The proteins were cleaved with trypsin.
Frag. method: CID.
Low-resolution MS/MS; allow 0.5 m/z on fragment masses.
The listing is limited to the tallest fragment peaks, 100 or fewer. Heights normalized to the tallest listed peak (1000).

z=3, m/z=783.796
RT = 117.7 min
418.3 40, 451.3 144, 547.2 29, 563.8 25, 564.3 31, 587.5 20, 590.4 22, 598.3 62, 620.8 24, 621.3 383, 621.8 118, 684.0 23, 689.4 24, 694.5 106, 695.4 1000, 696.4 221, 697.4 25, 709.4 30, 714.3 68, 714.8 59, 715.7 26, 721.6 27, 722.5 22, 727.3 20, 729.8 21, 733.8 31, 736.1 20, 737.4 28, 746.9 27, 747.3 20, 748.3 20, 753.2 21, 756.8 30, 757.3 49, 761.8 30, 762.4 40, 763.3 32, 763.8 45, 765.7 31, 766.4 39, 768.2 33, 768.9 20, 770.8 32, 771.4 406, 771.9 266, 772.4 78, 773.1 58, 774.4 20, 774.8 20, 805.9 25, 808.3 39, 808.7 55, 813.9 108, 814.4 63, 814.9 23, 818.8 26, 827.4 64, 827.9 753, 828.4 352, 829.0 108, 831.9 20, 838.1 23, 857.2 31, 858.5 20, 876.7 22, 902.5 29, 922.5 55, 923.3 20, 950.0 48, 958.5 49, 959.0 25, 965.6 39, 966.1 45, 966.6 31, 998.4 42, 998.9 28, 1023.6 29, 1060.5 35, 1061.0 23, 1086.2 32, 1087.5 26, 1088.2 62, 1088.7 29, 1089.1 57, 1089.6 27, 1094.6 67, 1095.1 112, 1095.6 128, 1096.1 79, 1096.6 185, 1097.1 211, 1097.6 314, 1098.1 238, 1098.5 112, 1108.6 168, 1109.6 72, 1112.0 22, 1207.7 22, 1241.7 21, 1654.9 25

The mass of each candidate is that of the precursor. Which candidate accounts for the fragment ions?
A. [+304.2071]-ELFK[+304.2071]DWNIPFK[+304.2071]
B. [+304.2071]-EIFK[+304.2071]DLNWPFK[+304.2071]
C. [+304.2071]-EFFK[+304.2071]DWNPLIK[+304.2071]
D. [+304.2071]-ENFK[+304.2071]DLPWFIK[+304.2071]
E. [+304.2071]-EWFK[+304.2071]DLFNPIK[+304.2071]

Answer: A
Matching b and y ions: 20 for A, 16 for B, 5 for C, 9 for D and 7 for E.

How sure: 0.99
Peak labels: y1 451.3, y2 598.3, b5(2+) 621.3, b3 694.5, y3 695.4, y3+i 696.4, b7(2+) 771.4, y4 808.7, b8(2+) 827.9, b9(2+) 876.7, y5 922.5, y6 1108.6, b5 1241.7, b8 1654.9